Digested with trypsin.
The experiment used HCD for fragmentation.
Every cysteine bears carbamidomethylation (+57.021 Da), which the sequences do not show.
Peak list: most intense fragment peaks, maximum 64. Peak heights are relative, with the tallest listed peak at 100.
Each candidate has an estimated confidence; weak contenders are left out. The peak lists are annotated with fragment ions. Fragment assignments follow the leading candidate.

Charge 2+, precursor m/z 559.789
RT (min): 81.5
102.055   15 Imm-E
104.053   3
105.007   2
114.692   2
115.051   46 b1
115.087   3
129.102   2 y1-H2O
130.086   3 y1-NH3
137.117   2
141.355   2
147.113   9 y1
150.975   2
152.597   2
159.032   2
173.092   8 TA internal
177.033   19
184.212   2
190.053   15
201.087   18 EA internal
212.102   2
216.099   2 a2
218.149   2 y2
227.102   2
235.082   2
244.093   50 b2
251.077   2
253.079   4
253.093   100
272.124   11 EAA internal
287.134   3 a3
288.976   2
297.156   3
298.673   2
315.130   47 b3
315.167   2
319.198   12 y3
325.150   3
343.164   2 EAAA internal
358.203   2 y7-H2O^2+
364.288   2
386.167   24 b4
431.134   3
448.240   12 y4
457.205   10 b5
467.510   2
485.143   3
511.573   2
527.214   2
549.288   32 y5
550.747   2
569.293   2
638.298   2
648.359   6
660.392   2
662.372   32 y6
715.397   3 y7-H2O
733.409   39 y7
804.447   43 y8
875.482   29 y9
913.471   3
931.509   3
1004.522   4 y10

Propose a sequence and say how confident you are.
  [Carbamyl]-AEAAALTETAK, probability 99%

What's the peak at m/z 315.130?
The ion b3 gives the peak at m/z 315.130; it corresponds to the first 3 residues (AEA), charge 1+.

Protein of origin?
ATP-binding cassette sub-family C member 4 (ABCC4, O15439), residues 1279 to 1289.

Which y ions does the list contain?
y1, y2, y3, y4, y5, y6, y7, y8, y9 and y10.

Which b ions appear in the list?
b1, b2, b3, b4 and b5.